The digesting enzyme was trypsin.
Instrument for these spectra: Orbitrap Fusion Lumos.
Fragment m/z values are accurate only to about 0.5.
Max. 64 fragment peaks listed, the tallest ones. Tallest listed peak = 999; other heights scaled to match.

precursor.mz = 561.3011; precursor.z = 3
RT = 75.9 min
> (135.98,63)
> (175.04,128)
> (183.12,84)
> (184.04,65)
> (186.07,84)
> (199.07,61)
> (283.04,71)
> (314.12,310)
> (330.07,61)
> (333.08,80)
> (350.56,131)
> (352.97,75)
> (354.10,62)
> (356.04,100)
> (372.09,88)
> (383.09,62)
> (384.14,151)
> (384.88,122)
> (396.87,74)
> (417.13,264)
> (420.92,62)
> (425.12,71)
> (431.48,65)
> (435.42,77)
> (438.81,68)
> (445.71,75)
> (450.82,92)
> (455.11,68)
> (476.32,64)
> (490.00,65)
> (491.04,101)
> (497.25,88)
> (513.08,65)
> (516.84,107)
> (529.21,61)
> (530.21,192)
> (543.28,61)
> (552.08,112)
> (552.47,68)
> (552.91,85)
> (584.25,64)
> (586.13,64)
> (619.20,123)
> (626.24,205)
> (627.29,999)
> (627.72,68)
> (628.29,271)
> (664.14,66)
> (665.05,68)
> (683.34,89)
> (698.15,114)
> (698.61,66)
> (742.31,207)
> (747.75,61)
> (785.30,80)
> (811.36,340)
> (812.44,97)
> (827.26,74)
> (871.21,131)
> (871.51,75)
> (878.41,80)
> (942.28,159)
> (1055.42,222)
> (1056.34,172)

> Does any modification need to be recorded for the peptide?
No modification to report.

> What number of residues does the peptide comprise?
It contains 14 residues.

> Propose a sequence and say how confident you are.
INRIEGQEDPLLER, probability 99%

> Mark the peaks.
mz,ion
175.04,y1
417.13,y3
530.21,y4
627.29,y5
742.31,y6
871.51,y7
384.14,b3
497.25,b4
626.24,b5
683.34,b6
811.36,b7
1055.42,b9
584.25,y10-H2O(2+)
314.12,y5(2+) or b5(2+)
812.44,b7 M+1
1056.34,b9 M+1

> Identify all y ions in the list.
y1, y3, y4, y5, y6 and y7.

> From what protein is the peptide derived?
ABC-type transporter, periplasmic component: FeTfamily (H16_A0759, Q0KDL4), residues 57 to 70.